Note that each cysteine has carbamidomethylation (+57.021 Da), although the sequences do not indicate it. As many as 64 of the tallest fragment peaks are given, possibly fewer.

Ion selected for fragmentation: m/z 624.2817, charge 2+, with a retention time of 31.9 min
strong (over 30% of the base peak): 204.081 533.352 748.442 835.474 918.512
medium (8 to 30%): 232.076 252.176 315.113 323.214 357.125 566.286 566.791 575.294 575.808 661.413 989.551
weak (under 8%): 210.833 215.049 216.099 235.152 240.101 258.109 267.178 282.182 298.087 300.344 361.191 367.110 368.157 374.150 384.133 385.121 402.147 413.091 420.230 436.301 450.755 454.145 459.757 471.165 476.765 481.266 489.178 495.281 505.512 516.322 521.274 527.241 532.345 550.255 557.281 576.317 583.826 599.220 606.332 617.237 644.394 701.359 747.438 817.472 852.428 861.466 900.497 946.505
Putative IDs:
1) CAT(ph)SSQPLAAR(+6), 0.99
Modifications: phosphorylation on T3 and a heavy SILAC label on R11; Molecular formula: C40[13C]6H81N16O20PS; Precursor mass error: +1.3 ppm; Explained intensity: 72%; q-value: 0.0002; Protein match: Rap guanine nucleotide exchange factor 1 (RAPGEF1, Q13905); Order not shown by the fragments: C1-A2, A10-R11
What each peak is: 533.352: y5; 918.512: y9-H3PO4; 748.442: y7; 204.081: a2; 835.474: y8; 232.076: b2; 661.413: y6; 575.294: p-H3PO4^2; 315.113: b3-H3PO4; 252.176: y2; 323.214: y3; 989.551: y10-H3PO4; 402.147: b4-H3PO4; 495.281: y10-H3PO4^2; 413.091: b3; 436.301: y4; 516.322: y5-NH3; 459.757: y9-H3PO4^2; 617.237: b6-H3PO4; 489.178: b5-H3PO4; 817.472: y8-H2O; 267.178: y5^2; 282.182: internal-PLA; 235.152: y2-NH3; 216.099: internal-SQ

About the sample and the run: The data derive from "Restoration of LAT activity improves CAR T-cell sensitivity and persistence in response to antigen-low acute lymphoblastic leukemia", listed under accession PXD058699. Sample: Homo sapiens. Conditions of this sample: strain: Jurkat (CD22BBz CAR clone) co-incubated with NALM6; material: cells; time: 15 min co-incubation; extract: phosphopeptides (TiO2 and Fe-NTA enrichment); fraction: high pH fraction 11. Cleaved with trypsin. The mass spectrometer used was Q Exactive HF-X, with HCD as the fragmentation method.